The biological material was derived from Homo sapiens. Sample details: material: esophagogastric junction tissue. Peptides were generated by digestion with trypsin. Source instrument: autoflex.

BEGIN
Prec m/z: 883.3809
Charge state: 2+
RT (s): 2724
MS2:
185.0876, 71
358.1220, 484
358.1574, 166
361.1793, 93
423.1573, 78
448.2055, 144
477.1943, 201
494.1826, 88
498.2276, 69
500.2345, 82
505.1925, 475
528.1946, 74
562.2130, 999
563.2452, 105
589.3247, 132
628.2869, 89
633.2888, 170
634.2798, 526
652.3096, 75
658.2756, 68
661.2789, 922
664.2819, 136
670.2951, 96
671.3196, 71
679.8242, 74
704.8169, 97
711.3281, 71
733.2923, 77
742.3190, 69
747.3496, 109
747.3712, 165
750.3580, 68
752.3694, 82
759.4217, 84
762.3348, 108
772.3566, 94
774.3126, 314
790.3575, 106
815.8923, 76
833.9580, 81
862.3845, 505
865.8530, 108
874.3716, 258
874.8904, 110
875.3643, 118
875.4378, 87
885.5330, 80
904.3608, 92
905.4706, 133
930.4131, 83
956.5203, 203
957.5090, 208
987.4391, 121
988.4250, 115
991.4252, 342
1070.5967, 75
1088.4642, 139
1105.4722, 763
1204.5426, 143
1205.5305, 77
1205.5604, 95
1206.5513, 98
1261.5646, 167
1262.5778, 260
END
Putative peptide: [Delta:H(2)C(2)]-SEDFGVNEDLADSDAR, probability 0.90
Calculated monoisotopic mass: 1764.7439 Da; Error: +1.9 ppm; From protein: Annexin A1 (ANXA1, P04083); Location: 189-204; Protein's organism: Homo sapiens; Measured neutral mass: 1764.747 Da; Order taken from the database: S1-E2, D12-S13, D14-R16
Ions assigned:
358.12  b3+
358.16  internal-EDL
361.18  y3+
477.19  a4+
505.19  b4+
562.21  b5+
563.25  y5+
633.29  a6+
634.28  y6+
661.28  b6+
704.82  y13++
747.37  y7+
762.33  y14++
862.38  y8+
874.37  precursor-H2O++
904.36  b8+
991.43  y9+
1088.46  y10-NH3+
1105.47  y10+
1204.54  y11+
1261.56  y12+